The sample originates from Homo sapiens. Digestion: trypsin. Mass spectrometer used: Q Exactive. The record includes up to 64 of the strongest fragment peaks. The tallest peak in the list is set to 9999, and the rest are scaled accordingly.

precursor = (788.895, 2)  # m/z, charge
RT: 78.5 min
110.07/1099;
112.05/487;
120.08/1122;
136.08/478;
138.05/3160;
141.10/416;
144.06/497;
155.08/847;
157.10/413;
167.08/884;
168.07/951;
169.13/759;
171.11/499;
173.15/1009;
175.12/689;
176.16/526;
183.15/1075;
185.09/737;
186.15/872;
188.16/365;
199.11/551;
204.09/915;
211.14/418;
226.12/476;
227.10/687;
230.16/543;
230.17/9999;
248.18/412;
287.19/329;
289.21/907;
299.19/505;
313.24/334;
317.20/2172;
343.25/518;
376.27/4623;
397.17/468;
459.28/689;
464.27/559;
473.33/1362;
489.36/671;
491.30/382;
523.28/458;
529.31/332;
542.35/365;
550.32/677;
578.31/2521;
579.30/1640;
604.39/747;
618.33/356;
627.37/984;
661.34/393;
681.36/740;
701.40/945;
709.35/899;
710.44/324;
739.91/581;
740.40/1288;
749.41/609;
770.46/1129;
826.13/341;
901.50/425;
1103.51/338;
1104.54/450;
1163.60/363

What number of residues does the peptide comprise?
It has 9 residues.

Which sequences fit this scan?
  (+229.16)-SFNMPS(+79.97)LDK(+229.16) | firm, 99%

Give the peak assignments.
Imm-F	120.08
cleaved tag	230.17
a1	289.21
b1	317.20
y1	376.27
b2	464.27
y2	491.30
a3	550.32
b3	578.31
y3	604.39
a4	681.36
b4	709.35
prec-H3PO4++	739.91
y5-H3PO4	770.46
y6-H3PO4	901.50

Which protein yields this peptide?
Melanoma inhibitory activity protein 2 (MIA2, Q96PC5), residues 1250 to 1258 (not unique: other genes encoding it, 1).

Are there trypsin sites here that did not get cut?
No, none.

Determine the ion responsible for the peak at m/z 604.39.
Peak at m/z 604.39, assigned y3: the last 3 residues (LDK), charge 1+.

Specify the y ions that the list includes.
y1, y2 and y3.